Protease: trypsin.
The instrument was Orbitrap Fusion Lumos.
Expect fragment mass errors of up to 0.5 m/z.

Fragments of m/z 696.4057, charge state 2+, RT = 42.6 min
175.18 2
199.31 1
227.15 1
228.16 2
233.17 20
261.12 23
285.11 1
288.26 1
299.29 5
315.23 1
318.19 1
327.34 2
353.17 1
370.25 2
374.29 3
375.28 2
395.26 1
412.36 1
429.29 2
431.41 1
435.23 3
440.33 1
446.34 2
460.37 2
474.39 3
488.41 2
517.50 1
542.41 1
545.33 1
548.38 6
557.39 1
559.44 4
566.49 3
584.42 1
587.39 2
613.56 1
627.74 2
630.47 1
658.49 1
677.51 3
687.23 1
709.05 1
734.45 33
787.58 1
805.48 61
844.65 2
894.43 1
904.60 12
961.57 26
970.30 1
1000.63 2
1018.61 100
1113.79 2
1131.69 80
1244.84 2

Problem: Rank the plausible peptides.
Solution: FLLGGVAGELFLR
Chance of being right: 99%

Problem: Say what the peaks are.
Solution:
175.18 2 y1
199.31 1 none
227.15 1 none
228.16 2 none
233.17 20 a2
261.12 23 b2
285.11 1 none
288.26 1 y2
299.29 5 none
315.23 1 none
318.19 1 none
327.34 2 none
353.17 1 none
370.25 2 none
374.29 3 b3
375.28 2 none
395.26 1 none
412.36 1 none
429.29 2 none
431.41 1 none
435.23 3 y3
440.33 1 none
446.34 2 none
460.37 2 none
474.39 3 none
488.41 2 none
517.50 1 none
542.41 1 none
545.33 1 none
548.38 6 y4
557.39 1 none
559.44 4 a6
566.49 3 y11^2
584.42 1 none
587.39 2 b6
613.56 1 none
627.74 2 none
630.47 1 none
658.49 1 none
677.51 3 y5
687.23 1 none
709.05 1 none
734.45 33 y6
787.58 1 none
805.48 61 y7
844.65 2 none
894.43 1 none
904.60 12 y8
961.57 26 y9
970.30 1 none
1000.63 2 none
1018.61 100 y10
1113.79 2 none
1131.69 80 y11
1244.84 2 y12

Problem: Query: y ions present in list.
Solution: y1, y2, y3, y4, y5, y6, y7, y8, y9, y10, y11 and y12.